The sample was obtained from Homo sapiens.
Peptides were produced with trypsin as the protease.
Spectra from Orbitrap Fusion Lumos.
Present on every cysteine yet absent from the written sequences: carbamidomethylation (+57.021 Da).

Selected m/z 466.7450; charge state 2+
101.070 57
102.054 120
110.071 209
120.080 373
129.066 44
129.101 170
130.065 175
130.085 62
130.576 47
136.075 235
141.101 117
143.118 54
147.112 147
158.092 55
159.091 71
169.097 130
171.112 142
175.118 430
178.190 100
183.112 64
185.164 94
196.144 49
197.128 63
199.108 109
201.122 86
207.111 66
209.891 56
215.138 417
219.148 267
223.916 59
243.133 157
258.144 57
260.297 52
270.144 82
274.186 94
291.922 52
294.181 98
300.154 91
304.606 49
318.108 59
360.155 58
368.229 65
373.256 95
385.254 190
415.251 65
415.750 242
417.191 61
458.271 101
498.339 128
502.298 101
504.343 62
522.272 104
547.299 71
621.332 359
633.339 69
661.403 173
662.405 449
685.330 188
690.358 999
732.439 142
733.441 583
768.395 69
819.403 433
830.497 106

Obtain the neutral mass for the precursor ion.
The m/z less the proton mass (1.00728), all multiplied by 2, is 931.475 Da.

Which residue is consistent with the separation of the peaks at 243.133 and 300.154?
The interval measures 57.021 and matches glycine (G), residue mass 57.021.

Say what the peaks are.
175.118 y(1) +R, 274.186 y(2) +V, 373.256 y(3) +V, 502.298 y(4) +E, 633.339 y(5) +M, 690.358 y(6) +G, 819.403 y(7) +E, 243.133 b(2) +LE, 300.154 b(3) +G, 158.092 y(1)-NH3, 215.138 a(2), 318.108 internal EGM, 360.155 internal MEV, 102.054 Imm-E

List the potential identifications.
LEGMEVVR
Assignment confidence: 99%

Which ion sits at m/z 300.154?
The ion observed at m/z 300.154 is b(3). It represents the first 3 residues (LEG), charge 1+.

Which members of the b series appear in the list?
b2 and b3.

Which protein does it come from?
Peptidyl-prolyl cis-trans isomerase B (PPIB, P23284), residues 173 to 180.

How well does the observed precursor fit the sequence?
The calculated m/z is 466.7471, so the error is -4.6 ppm.